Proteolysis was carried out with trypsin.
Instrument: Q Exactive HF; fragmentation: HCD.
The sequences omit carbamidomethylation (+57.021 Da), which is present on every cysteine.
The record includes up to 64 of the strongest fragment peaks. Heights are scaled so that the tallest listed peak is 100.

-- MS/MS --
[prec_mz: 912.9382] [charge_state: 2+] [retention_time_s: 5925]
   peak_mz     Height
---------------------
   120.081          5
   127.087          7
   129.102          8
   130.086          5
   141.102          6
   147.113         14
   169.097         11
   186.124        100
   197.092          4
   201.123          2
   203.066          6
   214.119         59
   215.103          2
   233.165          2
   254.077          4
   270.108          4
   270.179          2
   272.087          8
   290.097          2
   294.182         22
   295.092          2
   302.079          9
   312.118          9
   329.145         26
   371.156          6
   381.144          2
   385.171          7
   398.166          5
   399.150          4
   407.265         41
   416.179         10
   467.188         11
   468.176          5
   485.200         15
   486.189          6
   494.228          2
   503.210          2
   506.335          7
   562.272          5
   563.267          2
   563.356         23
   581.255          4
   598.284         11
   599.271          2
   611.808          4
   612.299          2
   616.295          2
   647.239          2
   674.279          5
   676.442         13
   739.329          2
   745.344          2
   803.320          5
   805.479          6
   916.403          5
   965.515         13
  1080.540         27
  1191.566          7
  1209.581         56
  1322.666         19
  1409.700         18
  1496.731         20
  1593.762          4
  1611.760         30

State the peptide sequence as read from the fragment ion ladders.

The precursor has m/z 912.9382 and charge 2+, which gives a neutral mass of 1823.862 Da.

In the y series, reading runs from the C-terminus and begins at water plus a proton (19.018):
y1 147.113: +128.095 = K
y2 294.182: +147.069 = F
y3 407.265: +113.083 = L/I
y4 506.335: +99.070 = V
y5 563.356: +57.021 = G
y6 676.442: +113.086 = L/I
y7 805.479: +129.037 = E
y8 965.515: +160.036 = C(+57.02)
y9 1080.540: +115.025 = D
y10 1209.581: +129.041 = E
y11 1322.666: +113.085 = L/I
y12 1409.700: +87.034 = S
y13 1496.731: +87.031 = S
y14 1611.760: +115.029 = D
Difference between MH+ and the last y ion: 213.11 = a gap, perhaps G + R, or N + V

b ions, from the N-terminus, starting at a proton (1.007):
b2 214.119: +213.112 = a gap, perhaps G + R, or N + V
b3 329.145: +115.026 = D
b4 416.179: +87.034 = S
b5 503.210: +87.031 = S
b6 616.295: +113.085 = L/I
b7 745.344: +129.049 = E

What the steps support is <gap 213.112>DSSLEDCELGVLFK; they leave the rest open. Any L could be I.

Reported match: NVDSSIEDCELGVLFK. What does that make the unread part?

213.112 = NV (calculated 213.111)
Calculated mass 1823.861 Da; observed 1823.862 Da.

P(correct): 99%
Fragment matches:
mz,ion
186.124,a2
214.119,b2
1209.581,y10
407.265,y3
1611.760,y14
1080.540,y9
329.145,b3
563.356,y5
294.182,y2
1496.731,y13
1322.666,y11
1409.700,y12
485.200,b5-H2O
147.113,y1
965.515,y8
676.442,y6
598.284,b6-H2O
416.179,b4
312.118,b3-NH3
129.102,y1-H2O
272.087,internal-DSS-H2O
506.335,y4
1191.566,y10-H2O
203.066,internal-DS
486.189,b5-NH3
805.479,y7
120.081,imm(F)
130.086,y1-NH3
398.166,b4-H2O
197.092,b2-NH3
1593.762,y14-H2O
399.150,b4-NH3
503.210,b5
215.103,internal-VD
616.295,b6
270.179,internal-LGV
290.097,internal-DSS
201.123,internal-SI
599.271,b6-NH3
745.344,b7